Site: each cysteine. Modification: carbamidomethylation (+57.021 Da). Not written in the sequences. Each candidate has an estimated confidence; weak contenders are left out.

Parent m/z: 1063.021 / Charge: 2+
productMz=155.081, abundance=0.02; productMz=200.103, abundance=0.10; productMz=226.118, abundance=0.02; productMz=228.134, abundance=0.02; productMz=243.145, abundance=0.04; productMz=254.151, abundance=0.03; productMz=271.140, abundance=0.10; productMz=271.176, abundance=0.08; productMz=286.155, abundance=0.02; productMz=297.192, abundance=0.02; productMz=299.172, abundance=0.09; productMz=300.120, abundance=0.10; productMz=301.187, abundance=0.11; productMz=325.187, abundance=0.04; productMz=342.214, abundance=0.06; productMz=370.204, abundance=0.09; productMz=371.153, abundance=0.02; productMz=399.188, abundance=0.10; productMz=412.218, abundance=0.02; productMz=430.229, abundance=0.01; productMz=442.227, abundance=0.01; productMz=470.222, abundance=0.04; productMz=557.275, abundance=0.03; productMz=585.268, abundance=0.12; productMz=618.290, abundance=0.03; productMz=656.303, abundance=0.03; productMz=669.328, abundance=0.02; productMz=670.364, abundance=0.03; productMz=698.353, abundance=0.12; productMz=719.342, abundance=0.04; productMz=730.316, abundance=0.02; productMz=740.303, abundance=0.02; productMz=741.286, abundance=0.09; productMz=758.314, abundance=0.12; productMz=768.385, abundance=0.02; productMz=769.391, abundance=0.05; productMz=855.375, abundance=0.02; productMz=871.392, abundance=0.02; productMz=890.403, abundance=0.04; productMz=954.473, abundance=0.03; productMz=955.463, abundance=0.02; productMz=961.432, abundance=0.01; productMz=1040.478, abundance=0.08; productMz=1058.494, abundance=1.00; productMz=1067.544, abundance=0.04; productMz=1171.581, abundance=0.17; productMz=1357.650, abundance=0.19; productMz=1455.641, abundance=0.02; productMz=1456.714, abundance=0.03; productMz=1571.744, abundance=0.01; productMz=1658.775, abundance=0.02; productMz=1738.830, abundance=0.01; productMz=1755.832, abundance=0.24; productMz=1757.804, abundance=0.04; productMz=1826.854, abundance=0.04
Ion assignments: y3 (301.187), y4 (430.229), y6 (618.290), y7 (719.342), y9 (890.403), y10 (961.432), y11 (1058.494), y12 (1171.581), y13 (1357.650), y14 (1456.714), y15 (1571.744), y16 (1658.775), y17 (1755.832), y18 (1826.854), b3 (200.103), b4 (299.172), b5 (370.204), b8 (669.328), b9 (768.385), b10 (954.473), b11 (1067.544), y4-H2O (412.218), y11-H2O (1040.478), y17-NH3 (1738.830), a4 (271.176), a5 (342.214), internal PG (155.081), internal PAG (226.118), internal GAV (228.134), internal VW (286.155), internal PSD (300.120), internal APSD (371.153), internal PSDV (399.188), internal PSDVW (585.268), internal PSDVWI (698.353)
Suggested sequence: AGAVAPSDVWIPAGNTGMEPGK
Estimated probability: 0.99
Calculated mass: 2124.0310 Da | Matched intensity: 80% | Taxon: Verticillium dahliae | Observed mass: 2124.027 Da

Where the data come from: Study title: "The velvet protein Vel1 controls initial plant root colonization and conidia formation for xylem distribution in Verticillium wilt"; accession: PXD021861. The sample derives from Verticillium dahliae JR2. Protease for the digest: trypsin. Acquisition instrument: Q Exactive HF. Peaks come from MaxQuant's processed lists, in which most multiply charged fragments are given as 1+.